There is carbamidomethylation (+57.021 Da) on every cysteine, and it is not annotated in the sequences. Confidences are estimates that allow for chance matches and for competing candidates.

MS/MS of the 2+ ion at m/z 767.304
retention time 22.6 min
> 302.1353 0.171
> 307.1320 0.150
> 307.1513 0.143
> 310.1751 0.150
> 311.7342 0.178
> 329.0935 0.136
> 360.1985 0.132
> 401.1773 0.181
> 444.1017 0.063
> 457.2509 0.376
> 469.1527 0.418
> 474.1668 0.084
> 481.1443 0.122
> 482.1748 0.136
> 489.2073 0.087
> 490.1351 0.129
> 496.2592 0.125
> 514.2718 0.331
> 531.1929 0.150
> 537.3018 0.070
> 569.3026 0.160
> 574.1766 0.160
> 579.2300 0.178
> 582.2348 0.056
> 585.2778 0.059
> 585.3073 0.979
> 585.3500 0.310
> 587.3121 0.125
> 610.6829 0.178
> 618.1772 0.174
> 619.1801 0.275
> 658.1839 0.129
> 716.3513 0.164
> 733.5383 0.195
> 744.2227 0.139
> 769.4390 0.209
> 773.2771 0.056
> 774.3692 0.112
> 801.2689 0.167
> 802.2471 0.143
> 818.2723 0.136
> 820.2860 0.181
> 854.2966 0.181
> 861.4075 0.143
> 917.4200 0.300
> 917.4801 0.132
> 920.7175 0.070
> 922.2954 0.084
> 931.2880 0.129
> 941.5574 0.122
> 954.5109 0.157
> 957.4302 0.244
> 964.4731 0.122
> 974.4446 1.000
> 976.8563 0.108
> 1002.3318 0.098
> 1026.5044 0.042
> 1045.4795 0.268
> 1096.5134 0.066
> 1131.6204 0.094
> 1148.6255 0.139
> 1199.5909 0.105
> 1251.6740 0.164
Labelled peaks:
mz,ion
360.1985,y3
457.2509,y4
514.2718,y5
585.3073,y6
716.3513,y7
917.4200,y10
974.4446,y11
1045.4795,y12
329.0935,b3
957.4302,y11-NH3
931.2880,b10-H2O
1002.3318,b11-H2O
Rank 1: (pyro)-QGCCAGGSGMAGPGQR
Probability: 99%
Other possibilities: none close
PTMs: cyclisation to pyroglutamate on the N-terminus; Molecular formula: C57H92N22O22S3; Share of listed intensity explained: 37%; Bond coverage: 9 of 15; From protein: Inter-alpha-trypsin inhibitor heavy chain 2 (LOC110500126, A0A8C7QZ36)

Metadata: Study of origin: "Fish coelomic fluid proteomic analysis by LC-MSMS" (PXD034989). Enzymatic digestion was performed using trypsin. Spectra were acquired on timsTOF Pro.